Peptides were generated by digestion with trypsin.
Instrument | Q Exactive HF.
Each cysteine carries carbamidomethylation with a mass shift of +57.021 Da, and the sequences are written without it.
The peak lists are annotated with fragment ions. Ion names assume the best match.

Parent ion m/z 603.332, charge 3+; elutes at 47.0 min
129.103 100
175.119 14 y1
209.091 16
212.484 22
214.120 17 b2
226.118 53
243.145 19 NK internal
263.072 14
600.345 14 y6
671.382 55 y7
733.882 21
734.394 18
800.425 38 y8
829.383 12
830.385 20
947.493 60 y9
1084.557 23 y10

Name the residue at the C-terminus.
Residue: arginine (R).

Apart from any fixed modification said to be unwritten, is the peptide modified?
Modifications to report: none.

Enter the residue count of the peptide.
It has 17 residues.

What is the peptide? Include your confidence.
1. VNKPLTAHFEAAGVTPR	confident

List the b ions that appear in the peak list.
b2.

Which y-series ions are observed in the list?
y1, y6, y7, y8, y9 and y10.

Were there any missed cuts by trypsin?
Count: 0.